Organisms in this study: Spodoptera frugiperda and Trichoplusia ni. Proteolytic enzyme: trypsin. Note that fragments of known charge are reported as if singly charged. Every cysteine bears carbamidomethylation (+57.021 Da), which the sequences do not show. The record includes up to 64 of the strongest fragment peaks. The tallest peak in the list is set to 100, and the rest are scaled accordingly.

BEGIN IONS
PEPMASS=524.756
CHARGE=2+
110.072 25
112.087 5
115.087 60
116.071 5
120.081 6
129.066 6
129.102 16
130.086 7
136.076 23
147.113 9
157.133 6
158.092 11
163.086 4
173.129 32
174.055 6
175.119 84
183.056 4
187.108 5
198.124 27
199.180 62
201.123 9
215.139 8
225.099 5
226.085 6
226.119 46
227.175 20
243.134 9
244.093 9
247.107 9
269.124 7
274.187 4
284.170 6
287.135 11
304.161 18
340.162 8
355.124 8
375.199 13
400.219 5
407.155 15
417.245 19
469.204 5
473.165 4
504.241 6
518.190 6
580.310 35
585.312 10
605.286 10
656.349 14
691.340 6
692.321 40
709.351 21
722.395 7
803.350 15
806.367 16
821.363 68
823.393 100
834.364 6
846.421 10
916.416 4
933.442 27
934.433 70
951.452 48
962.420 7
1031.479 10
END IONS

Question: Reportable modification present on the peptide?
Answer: No, none.

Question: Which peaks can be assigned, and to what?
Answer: y1 = 175.119, y2 = 304.161, y3 = 417.245, y4 = 580.310, y5 = 709.351, y6 = 823.393, y7 = 951.452, b2 = 226.119, b3 = 340.162, b4 = 469.204, y1-NH3 = 158.092, y2-NH3 = 287.135, y3-NH3 = 400.219, y5-H2O = 691.340, y5-NH3 = 692.321, y6-NH3 = 806.367, y7-H2O = 933.442, y7-NH3 = 934.433, a2 = 198.124, internal IE-CO = 215.139, internal IE = 243.134, internal NE = 244.093, internal NEY = 407.155, imm R-NH3 = 112.087, imm Y = 136.076

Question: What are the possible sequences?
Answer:
1. PQNEYIER (confidence 0.99)

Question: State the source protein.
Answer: Ribosome biogenesis protein NSA2 homolog (SFRICE_027142, A0A2H1WQN3, Spodoptera frugiperda), residues 2 to 9; the same sequence is also encoded elsewhere (other genes: 2).

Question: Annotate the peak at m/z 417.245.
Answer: The ion y3 gives the peak at m/z 417.245; it corresponds to the last 3 residues (IER), charge 1+.

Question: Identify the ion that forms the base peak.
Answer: m/z 823.393 = y6; the last 6 residues (NEYIER), charge 1+.

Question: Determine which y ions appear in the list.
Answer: y1, y2, y3, y4, y5, y6 and y7.